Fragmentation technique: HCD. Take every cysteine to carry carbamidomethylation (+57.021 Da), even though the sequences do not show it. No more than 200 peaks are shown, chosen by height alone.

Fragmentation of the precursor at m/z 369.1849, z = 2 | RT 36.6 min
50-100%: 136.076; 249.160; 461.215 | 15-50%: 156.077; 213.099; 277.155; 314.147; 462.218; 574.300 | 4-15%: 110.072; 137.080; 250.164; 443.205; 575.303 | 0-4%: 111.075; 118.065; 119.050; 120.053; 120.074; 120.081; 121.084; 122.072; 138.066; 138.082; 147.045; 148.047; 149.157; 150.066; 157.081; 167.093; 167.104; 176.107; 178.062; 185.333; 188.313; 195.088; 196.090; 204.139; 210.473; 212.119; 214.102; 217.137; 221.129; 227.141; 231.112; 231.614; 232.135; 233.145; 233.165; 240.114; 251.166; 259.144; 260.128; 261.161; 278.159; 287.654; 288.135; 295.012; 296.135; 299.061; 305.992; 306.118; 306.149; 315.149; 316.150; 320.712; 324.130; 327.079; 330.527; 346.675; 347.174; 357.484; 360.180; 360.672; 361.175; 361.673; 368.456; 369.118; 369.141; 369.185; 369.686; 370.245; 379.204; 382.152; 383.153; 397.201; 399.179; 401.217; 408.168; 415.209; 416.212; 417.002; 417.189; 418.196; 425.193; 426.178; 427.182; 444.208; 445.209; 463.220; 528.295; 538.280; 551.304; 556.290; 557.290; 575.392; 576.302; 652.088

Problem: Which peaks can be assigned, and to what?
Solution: y4 (461.22), a2 (249.16), Y immonium (136.08), y2 (213.10), y1 (156.08), y5 (574.30), y4 iso1 (462.22), y3 (314.15), b2 (277.16), a2 iso1 (250.16), y4-H2O (443.21), y5 iso1 (575.30), Y immonium iso1 (137.08), H immonium (110.07), y4 iso2 (463.22), b2 iso1 (278.16), y3 iso1 (315.15), y2-H2O (195.09), y2 iso1 (214.10), F immonium (120.08), y5-H2O (556.29), y4-H2O iso1 (444.21), precursor^2 (369.19), y1 iso1 (157.08), y3-H2O (296.14), y5^2 (287.65), y5 iso2 (576.30), y4^2 (231.11), int. LF-CO (233.17), precursor-NH3^2 (360.67), a2 iso2 (251.17), int. LF (261.16), y5-H2O iso1 (557.29), precursor^2 iso1 (369.69), b2-H2O (259.14), y4^2 iso1 (231.61), precursor-H2O^2 (360.18), y3 iso2 (316.15), y4-H2O iso2 (445.21), y1-H2O (138.07), precursor-NH3^2 iso1 (361.18), y2-H2O iso1 (196.09), F immonium iso1 (121.08), H immonium iso1 (111.08), Y immonium iso2 (138.08)

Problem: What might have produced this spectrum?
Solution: YLFTGH, very high, 99%

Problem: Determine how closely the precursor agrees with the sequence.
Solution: The m/z calculates to 369.1845, so the error is +1.1 ppm.

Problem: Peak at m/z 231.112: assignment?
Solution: m/z 231.112, ion y4^2, the last 4 residues (FTGH), charge 2+.

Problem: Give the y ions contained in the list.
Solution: y1, y2, y3, y4 and y5.